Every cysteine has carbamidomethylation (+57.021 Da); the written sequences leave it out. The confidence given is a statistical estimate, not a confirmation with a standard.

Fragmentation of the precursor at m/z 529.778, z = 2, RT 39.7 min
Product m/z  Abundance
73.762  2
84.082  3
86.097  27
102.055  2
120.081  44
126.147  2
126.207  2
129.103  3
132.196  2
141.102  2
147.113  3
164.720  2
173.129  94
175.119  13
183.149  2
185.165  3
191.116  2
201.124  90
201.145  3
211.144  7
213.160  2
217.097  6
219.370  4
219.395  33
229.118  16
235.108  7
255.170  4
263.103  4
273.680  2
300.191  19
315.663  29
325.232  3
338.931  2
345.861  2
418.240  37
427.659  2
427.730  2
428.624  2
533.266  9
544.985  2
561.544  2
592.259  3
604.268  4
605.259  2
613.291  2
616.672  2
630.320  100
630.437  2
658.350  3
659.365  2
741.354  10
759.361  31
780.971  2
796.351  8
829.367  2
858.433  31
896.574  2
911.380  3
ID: SLVEPDGSVR
Confidence in the match: 99%
Modified residues: none
Intensity explained: 73%
Bonds covered: 6 of 9
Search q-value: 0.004
Termini: one end was not made by the enzyme
Explained peaks: 175.119 y1 +R, 418.240 y4 +GSV, 533.266 y5 +D, 630.320 y6 +P, 315.663 y6^2, 759.361 y7 +E, 858.433 y8 +V, 201.124 b2 +SL, 300.191 b3 +V, 613.291 y6-NH3, 741.354 y7-H2O, 173.129 a2, 185.165 internal LV-CO, 213.160 internal LV, 229.118 internal VE, 86.097 imm(L/I), 102.055 imm(E)

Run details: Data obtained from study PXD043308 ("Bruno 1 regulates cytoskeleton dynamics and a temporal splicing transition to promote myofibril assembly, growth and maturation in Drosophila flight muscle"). The sample was taken from Drosophila melanogaster. Sample details: material: flight muscle. Protein cleavage by trypsin. Acquisition details: instrument Q Exactive HF, fragmentation HCD.